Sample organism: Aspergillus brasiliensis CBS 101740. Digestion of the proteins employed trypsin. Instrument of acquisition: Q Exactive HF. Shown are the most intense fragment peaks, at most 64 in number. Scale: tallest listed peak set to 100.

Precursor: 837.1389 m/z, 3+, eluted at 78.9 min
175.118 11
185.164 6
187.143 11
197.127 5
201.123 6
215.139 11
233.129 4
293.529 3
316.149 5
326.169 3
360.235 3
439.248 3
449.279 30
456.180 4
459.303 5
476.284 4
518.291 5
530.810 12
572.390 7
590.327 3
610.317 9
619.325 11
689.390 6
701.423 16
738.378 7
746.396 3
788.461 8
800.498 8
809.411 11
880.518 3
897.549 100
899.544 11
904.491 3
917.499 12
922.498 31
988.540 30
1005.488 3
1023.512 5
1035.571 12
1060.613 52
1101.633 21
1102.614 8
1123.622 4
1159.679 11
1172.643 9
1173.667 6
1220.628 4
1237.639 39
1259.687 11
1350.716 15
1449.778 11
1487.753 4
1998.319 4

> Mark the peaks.
m/z 175.118: y(1)
m/z 187.143: a(2)
m/z 197.127: b(2)-H2O
m/z 201.123: internal LS
m/z 215.139: b(2)
m/z 316.149: internal LSD
m/z 326.169: internal PVE
m/z 360.235: y(3)
m/z 449.279: y(8)++
m/z 459.303: y(4)
m/z 518.291: b(10)++
m/z 530.810: y(9)++
m/z 572.390: y(5)
m/z 610.317: b(12)-H2O++
m/z 619.325: b(12)++
m/z 701.423: y(6)
m/z 738.378: b(7)
m/z 800.498: y(7)
m/z 809.411: b(8)
m/z 880.518: y(8)-NH3
m/z 897.549: y(8)
m/z 904.491: b(9)-H2O
m/z 922.498: b(9)
m/z 1060.613: y(9)
m/z 1159.679: y(10)
m/z 1237.639: b(12)
m/z 1350.716: b(13)

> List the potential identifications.
1) TLTAVHDAILSDLVYPVEIVGKR [99%]
Probable co-eluting peptide: VSGGNSALAEVVNSLTR (2+, m/z 837.44): y(4) 476.284, y(5) 590.327, y(6) 689.390, y(7) 788.461, y(8) 917.499, y(9) 988.540, y(12) 1259.687